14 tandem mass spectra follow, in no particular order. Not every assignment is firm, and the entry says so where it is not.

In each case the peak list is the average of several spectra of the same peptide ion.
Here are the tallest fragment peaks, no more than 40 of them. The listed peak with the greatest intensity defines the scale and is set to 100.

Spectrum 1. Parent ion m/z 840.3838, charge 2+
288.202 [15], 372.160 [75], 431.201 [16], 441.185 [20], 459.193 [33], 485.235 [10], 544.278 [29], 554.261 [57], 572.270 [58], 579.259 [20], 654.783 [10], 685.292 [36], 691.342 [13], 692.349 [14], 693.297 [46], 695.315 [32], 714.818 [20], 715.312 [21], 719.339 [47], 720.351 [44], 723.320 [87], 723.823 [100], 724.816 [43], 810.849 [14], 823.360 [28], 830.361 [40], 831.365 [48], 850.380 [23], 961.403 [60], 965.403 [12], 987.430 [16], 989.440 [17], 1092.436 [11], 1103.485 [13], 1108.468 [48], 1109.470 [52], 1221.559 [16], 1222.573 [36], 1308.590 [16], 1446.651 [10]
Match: AYHSLFMHNMC[+57.0215]IR, probability 99%
PTMs: carbamidomethylation on C11 | Explained intensity: 80% | Residues whose order the peaks leave open: A1-Y2, M10-C11, I12-R13
What each peak is: 288.20 y2, 579.26 y4, 693.30 y5, 830.36 y6, 961.40 y7, 1108.47 y8, 1221.56 y9, 1308.59 y10, 654.78 y10^2+, 723.32 y11^2+, 372.16 b3, 459.19 b4, 572.27 b5, 719.34 b6, 850.38 b7, 987.43 b8, 431.20 y3-NH3, 714.82 y11-NH3^2+, 441.19 b4-H2O, 554.26 b5-H2O, 544.28 a5, 691.34 a6, 831.37 prec-H2O^2+, 485.24 int HSLF, 715.31 y11-NH3^2+ iso1, 720.35 b6 iso1, 723.82 y11^2+ iso1, 1109.47 y8 iso1

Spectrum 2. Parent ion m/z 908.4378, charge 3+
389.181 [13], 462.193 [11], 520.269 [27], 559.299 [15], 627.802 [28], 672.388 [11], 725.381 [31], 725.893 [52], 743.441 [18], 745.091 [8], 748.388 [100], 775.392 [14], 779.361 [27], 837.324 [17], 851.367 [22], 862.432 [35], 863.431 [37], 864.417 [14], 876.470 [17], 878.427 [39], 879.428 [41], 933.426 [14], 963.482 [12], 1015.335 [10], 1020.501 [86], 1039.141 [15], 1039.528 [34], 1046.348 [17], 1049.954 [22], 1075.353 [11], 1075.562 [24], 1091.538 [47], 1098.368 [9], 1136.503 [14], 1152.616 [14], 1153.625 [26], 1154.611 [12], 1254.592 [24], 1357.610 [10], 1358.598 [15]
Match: ATSFITDDVWYGIYAGTNPETFVR, probability 90%
PTMs: none | Explained intensity: 49% | Residues whose order the peaks leave open: A1-I5, T6-D8, V9-W10, Y11-I13, P19-R24
What each peak is: 748.39 y6, 862.43 y7, 963.48 y8, 1020.50 y9, 1091.54 y10, 1254.59 y11, 627.80 y11^2+, 520.27 b5, 851.37 b8, 1136.50 b10, 878.43 y15-H2O^2+, 389.18 b4-H2O, 863.43 y7 iso1

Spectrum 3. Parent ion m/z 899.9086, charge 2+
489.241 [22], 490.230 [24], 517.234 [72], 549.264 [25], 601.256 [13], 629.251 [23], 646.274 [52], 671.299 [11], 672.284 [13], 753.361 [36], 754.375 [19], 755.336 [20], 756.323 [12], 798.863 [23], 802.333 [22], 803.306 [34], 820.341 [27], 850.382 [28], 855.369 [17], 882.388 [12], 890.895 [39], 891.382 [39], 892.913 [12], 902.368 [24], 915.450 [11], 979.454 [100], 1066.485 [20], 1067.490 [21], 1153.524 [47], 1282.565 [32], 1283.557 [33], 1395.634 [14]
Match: AMSNIESSPEGFNM[+15.9949]LR, probability 99%
PTMs: oxidation on M14 | Explained intensity: 87% | Residues whose order the peaks leave open: A1-M2, G11-F12, N13-R16
What each peak is: 549.26 y4, 753.36 y6, 882.39 y7, 979.45 y8, 490.23 y8^2+, 1066.49 y9, 1153.52 y10, 1282.57 y11, 1395.63 y12, 755.34 y13^2+, 798.86 y14^2+, 517.23 b5, 646.27 b6, 820.34 b8, 915.45 y8-CH4SO, 855.37 y15-H2O^2+, 629.25 b6-NH3, 802.33 b8-H2O, 803.31 b8-NH3, 489.24 a5, 890.90 prec-H2O^2+, 891.38 prec-NH3^2+, 754.38 y6 iso1, 1067.49 y9 iso1, 1283.56 y11 iso1

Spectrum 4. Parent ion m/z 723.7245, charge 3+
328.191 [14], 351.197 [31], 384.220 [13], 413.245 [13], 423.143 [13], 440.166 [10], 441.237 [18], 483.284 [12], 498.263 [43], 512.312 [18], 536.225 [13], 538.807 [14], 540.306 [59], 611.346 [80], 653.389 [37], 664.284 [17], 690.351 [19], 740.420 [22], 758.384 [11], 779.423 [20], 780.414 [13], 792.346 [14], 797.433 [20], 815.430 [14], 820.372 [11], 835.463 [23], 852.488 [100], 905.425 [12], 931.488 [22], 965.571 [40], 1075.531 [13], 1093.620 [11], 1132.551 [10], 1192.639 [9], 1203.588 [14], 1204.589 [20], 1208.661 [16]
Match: AIAGAGVLSGYDQ[+0.9840]LQILFFGK, probability 99%
PTMs: deamidation on Q13 | Explained intensity: 74% | Residues whose order the peaks leave open: A1-A5, Y11-D12, Q15-I16, F19-K21
What each peak is: 351.20 y3, 498.26 y4, 611.35 y5, 852.49 y7, 965.57 y8, 483.28 y8^2+, 815.43 y14^2+, 384.22 b5, 441.24 b6, 540.31 b7, 653.39 b8, 740.42 b9, 797.43 b10, 1075.53 b12, 1204.59 b13, 835.46 y7-NH3, 779.42 b10-H2O, 413.25 a6, 512.31 a7, 423.14 int SGYD, 780.41 b10-H2O iso1

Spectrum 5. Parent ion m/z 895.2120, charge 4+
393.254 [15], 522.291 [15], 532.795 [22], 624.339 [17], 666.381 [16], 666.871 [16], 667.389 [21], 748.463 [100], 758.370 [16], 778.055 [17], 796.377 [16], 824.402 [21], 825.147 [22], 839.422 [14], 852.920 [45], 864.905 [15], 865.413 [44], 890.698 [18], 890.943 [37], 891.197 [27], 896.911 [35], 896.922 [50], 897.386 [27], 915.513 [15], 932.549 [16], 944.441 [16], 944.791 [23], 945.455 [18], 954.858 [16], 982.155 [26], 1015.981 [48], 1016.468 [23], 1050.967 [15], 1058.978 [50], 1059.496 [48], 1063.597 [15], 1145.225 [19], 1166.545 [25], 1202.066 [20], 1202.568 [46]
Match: AVLHTLIPSMIATISAETHSFQGFHHVDNLYK, probability 90%
PTMs: none | Explained intensity: 37% | Residues whose order the peaks leave open: A1-L3, H4-T5, P8-S9, I11-A12, T13-I14, S15-T18, S20-K32
What each peak is: 796.38 y13^2+, 864.91 y14^2+, 1058.98 y18^2+, 824.40 y29^4+, 522.29 b5, 748.46 b7, 932.55 b9, 1063.60 b10, 624.34 b12^2+, 890.70 prec-H2O^4+, 890.94 prec-NH3^4+, 891.20 prec-NH3^4+ iso1, 1059.50 y18^2+ iso1

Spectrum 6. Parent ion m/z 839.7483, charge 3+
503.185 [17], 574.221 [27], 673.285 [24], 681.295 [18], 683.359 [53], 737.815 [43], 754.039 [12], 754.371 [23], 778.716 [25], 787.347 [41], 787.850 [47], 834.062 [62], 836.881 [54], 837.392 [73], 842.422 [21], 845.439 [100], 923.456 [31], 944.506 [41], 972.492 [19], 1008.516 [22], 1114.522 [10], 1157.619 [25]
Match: DAANMAVHQVDAHNVVPVWTASGK, probability 90%
PTMs: none | Explained intensity: 84% | Residues whose order the peaks leave open: D1-A3, N4-M5, H8-D11, A12-H13, P17-K24
What each peak is: 845.44 y8, 944.51 y9, 1157.62 y11, 683.36 y13^2+, 972.49 y18^2+, 754.04 y21^3+, 503.19 b5, 574.22 b6, 673.29 b7, 737.82 b14^2+, 787.35 b15^2+, 836.88 b16^2+, 834.06 prec-NH3^3+, 754.37 y21^3+ iso1, 787.85 b15^2+ iso1, 837.39 b16^2+ iso1

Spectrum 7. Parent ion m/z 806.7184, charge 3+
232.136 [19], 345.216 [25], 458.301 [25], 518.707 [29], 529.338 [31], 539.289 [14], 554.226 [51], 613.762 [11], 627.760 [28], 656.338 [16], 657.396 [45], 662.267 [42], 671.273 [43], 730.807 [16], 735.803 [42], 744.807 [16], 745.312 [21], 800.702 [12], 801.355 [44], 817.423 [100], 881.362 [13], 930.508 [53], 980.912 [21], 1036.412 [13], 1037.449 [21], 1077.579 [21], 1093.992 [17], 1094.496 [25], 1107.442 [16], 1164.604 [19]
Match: ADFGHHNDAAAFSFLC[+57.0215]QALLGR, probability 99%
PTMs: carbamidomethylation on C16 | Explained intensity: 97% | Residues whose order the peaks leave open: A1-A10, G21-R22
What each peak is: 232.14 y2, 345.22 y3, 458.30 y4, 529.34 y5, 657.40 y6, 817.42 y7, 930.51 y8, 1077.58 y9, 539.29 y9^2+, 1164.60 y10, 656.34 y11^2+, 1036.41 b10, 518.71 b10^2+, 1107.44 b11, 554.23 b11^2+, 627.76 b12^2+, 671.27 b13^2+, 744.81 b14^2+, 801.36 b15^2+, 881.36 b16^2+, 980.91 b18^2+, 1037.45 b19^2+, 1093.99 b20^2+, 662.27 b13-H2O^2+, 735.80 b14-H2O^2+, 800.70 prec-H2O^3+, 745.31 b14^2+ iso1, 1094.50 b20^2+ iso1

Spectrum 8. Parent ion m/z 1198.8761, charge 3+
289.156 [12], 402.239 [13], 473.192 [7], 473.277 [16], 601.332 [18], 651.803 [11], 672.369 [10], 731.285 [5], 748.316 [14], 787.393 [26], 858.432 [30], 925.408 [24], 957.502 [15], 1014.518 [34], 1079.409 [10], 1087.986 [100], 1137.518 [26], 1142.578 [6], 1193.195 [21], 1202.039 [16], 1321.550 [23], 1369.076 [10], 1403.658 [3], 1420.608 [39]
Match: ADSAQFQSDELEVPDISEETTC[+57.0215]GAGVADAQALNR, probability 99%
PTMs: carbamidomethylation on C22 | Explained intensity: 98% | Residues whose order the peaks leave open: A1-Q5, F6-Q7, S8-E10, P14-I16, S17-T20, G23-A24, N33-R34
What each peak is: 289.16 y2, 402.24 y3, 473.28 y4, 601.33 y5, 672.37 y6, 787.39 y7, 858.43 y8, 957.50 y9, 1014.52 y10, 1142.58 y12, 651.80 y13^2+, 1403.66 y14, 925.41 y18^2+, 1087.99 y21^2+, 1137.52 y22^2+, 1202.04 y23^2+, 473.19 b5, 748.32 b7, 1079.41 b10, 1321.55 b12, 1420.61 b13, 731.29 b7-NH3, 1193.20 prec-NH3^3+

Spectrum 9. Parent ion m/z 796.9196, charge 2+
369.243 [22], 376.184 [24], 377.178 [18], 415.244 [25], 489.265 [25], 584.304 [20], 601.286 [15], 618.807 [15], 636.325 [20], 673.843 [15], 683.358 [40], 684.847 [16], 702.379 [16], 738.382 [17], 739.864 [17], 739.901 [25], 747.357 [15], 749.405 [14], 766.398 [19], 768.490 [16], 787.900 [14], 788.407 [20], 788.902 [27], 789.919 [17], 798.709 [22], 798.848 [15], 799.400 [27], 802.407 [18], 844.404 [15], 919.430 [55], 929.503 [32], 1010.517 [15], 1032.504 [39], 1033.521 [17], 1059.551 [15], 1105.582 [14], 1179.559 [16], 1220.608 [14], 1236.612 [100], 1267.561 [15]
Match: DLKPENFLFLNN[+0.9840]K, probability 85%; DLKPENFLFLN[+0.9840]NK, probability 15%
The peaks do not settle the modification site.
PTMs: deamidation on N12 | Explained intensity: 35% | Residues whose order the peaks leave open: D1-K3, P4-E5, N6-F7, N11-K13
What each peak is for the leading candidate: 376.18 y3, 489.27 y4, 636.33 y5, 749.41 y6, 1010.52 y8, 1236.61 y10, 618.81 y10^2+, 844.40 b7, 673.84 y11-H2O^2+, 787.90 prec-H2O^2+, 788.41 prec-NH3^2+, 601.29 int PENFL, 788.90 prec-NH3^2+ iso1

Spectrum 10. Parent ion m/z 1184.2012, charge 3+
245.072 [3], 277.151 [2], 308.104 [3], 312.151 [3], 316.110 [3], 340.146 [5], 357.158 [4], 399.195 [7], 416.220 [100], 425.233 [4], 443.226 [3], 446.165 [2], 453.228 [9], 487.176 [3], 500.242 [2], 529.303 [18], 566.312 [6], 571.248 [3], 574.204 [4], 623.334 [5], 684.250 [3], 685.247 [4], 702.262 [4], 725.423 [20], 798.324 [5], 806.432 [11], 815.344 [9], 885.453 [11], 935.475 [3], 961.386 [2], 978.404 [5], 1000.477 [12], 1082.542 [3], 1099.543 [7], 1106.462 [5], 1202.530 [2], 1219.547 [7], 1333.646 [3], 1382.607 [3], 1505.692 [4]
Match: DEAGNSQLYQLYFC[+57.0215]VDAAGDSFVDC[+57.0215]PVLPSGR, probability 99%
PTMs: carbamidomethylation on C14 and carbamidomethylation on C25 | Explained intensity: 82% | Residues whose order the peaks leave open: D1-E2, G4-N5, F13-A18, G19-D20, S21-F22, P26-V27, P29-R32
What each peak is: 416.22 y4, 529.30 y5, 725.42 y7, 885.45 y8, 443.23 y8^2+, 1000.48 y9, 1099.54 y10, 1333.65 y12, 1505.69 y14, 245.07 b2, 316.11 b3, 487.18 b5, 574.20 b6, 702.26 b7, 815.34 b8, 978.40 b9, 1106.46 b10, 1219.55 b11, 1382.61 b12, 399.20 y4-NH3, 684.25 b7-H2O, 798.32 b8-NH3, 961.39 b9-NH3, 1202.53 b11-NH3, 277.15 int LY, 308.10 int FC[+57.0215], 357.16 int C[+57.0215]PV, 446.17 int C[+57.0215]VDA

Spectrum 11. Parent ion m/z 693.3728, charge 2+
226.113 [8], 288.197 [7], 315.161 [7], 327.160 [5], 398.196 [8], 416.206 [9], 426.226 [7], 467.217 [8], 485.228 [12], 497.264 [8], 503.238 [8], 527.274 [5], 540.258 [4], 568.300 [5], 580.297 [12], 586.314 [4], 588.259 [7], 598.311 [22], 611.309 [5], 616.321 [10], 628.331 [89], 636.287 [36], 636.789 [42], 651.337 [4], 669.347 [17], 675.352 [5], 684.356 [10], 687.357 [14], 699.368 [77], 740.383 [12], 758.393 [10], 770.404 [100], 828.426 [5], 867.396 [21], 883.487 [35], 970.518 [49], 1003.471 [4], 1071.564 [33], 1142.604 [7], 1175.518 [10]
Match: ATAATSLAAPAGDLR, probability 99%
PTMs: none | Explained intensity: 74% | Residues whose order the peaks leave open: A1-A3, P10-D13, L14-R15
What each peak is: 288.20 y2, 628.33 y6, 699.37 y7, 770.40 y8, 883.49 y9, 970.52 y10, 1071.56 y11, 1142.60 y12, 315.16 b4, 416.21 b5, 503.24 b6, 616.32 b7, 687.36 b8, 758.39 b9, 611.31 y6-NH3, 226.11 b3-H2O, 398.20 b5-H2O, 485.23 b6-H2O, 598.31 b7-H2O, 669.35 b8-H2O, 740.38 b9-H2O, 684.36 prec-H2O^2+

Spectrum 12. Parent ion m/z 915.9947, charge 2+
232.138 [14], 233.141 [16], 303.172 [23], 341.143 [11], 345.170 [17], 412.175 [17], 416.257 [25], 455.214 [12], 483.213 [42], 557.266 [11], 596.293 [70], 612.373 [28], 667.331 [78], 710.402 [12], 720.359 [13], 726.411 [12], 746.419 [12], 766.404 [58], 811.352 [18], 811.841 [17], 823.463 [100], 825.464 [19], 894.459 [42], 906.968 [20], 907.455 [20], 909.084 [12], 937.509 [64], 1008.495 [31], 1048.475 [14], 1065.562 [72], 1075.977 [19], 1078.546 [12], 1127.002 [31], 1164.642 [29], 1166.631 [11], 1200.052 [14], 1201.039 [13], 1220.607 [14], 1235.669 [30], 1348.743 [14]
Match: DPGAAALAVQNPNPVIAGR, probability 98%
PTMs: none | Explained intensity: 76% | Residues whose order the peaks leave open: D1-A4, P14-V15, G18-R19
What each peak is: 232.14 y2, 303.17 y3, 416.26 y4, 612.37 y6, 726.41 y7, 823.46 y8, 937.51 y9, 1065.56 y10, 1164.64 y11, 1235.67 y12, 1348.74 y13, 710.40 y14^2+, 341.14 b4, 412.18 b5, 483.21 b6, 596.29 b7, 667.33 b8, 766.40 b9, 894.46 b10, 1008.50 b11, 455.21 a6, 906.97 prec-H2O^2+, 907.46 prec-NH3^2+

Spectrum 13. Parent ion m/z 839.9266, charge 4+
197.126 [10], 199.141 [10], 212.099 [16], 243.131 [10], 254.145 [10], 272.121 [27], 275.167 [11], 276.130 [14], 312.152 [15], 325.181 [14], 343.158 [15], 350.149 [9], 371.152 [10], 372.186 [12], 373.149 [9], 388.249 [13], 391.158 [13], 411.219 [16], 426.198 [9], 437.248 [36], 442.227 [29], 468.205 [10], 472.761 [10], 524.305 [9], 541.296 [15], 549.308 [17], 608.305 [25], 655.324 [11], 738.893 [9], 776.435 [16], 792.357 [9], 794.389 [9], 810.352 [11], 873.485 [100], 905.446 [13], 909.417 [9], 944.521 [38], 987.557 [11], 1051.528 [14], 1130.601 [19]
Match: AVAEAVATEALGMHNAGQAGLTYWAPNINIFR, probability 60%; anything else, probability 40%
What each peak is: 549.31 y4, 776.44 y6, 873.49 y7, 437.25 y7^2+, 944.52 y8, 472.76 y8^2+, 1130.60 y9, 442.23 b5, 541.30 b6, 212.10 int PN, 272.12 int AEA, 325.18 int PNI, 350.15 int YW

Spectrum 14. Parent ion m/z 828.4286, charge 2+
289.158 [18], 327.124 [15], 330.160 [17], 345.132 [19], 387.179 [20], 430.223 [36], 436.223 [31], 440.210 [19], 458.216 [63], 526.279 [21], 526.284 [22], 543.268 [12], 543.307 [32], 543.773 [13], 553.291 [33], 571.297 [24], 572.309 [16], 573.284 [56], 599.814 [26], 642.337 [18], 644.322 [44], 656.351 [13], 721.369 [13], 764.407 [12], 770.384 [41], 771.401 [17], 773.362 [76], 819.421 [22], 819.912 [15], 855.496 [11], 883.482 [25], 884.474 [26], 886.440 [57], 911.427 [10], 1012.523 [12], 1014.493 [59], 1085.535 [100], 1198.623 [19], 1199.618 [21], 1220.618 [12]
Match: AGSELLAQLEAHFNR, probability 99%
PTMs: none | Explained intensity: 92% | Residues whose order the peaks leave open: A1-G2, S3-E4, N14-R15
What each peak is: 289.16 y2, 436.22 y3, 573.28 y4, 644.32 y5, 773.36 y6, 886.44 y7, 1014.49 y8, 1085.54 y9, 543.27 y9^2+, 1198.62 y10, 599.81 y10^2+, 656.35 y11^2+, 764.41 y13^2+, 345.13 b4, 458.22 b5, 571.30 b6, 642.34 b7, 770.38 b8, 883.48 b9, 1012.52 b10, 1220.62 b12, 327.12 b4-H2O, 440.21 b5-H2O, 553.29 b6-H2O, 430.22 a5, 543.31 a6, 819.42 prec-H2O^2+, 819.91 prec-NH3^2+, 330.16 int SEL, 387.18 int GSEL, 543.77 y9^2+ iso1, 572.31 b6 iso1, 884.47 b9 iso1, 1199.62 y10 iso1

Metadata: Origin (species): Zea mays. Peptide fragmentation: CID.